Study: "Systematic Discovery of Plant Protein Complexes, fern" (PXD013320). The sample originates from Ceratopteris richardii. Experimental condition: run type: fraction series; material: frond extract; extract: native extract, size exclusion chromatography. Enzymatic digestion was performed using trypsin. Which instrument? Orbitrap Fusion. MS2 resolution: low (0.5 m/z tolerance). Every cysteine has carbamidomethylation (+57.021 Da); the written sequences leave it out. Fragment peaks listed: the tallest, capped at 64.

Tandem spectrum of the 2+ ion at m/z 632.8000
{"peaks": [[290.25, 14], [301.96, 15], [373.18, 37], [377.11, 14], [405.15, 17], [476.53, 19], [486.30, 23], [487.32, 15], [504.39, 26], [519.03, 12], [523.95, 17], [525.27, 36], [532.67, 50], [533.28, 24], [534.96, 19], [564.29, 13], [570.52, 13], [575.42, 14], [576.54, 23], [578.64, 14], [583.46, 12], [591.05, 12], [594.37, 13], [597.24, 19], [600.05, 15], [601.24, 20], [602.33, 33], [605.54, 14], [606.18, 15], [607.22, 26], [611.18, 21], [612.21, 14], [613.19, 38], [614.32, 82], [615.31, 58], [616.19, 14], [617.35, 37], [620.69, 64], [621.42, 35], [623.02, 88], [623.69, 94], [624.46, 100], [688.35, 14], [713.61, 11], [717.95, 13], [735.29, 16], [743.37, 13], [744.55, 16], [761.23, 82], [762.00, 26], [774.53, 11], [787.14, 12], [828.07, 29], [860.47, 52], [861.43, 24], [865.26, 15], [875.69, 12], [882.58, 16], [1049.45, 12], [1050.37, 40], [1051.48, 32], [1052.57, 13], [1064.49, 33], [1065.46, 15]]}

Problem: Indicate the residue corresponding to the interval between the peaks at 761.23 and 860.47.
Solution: Subtraction gives 99.24, which matches the residue mass of valine (V) (99.07).

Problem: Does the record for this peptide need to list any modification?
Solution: None.

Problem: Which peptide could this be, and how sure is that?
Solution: SLGFVQNNDDR (0.99)

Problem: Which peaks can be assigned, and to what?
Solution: {"y2": 290.25, "y6": 761.23, "y7": 860.47, "y9": 1064.49, "y9^2": 532.67, "y6-H2O": 743.37, "b5-H2O": 486.30, "b6-H2O": 614.32, "y3 or b4": 405.15, "b5 or y8^2": 504.39, "parent-H2O^2": 623.69, "y7+i": 861.43, "y9+i": 1065.46}

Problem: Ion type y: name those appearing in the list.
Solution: y2, y6, y7 and y9.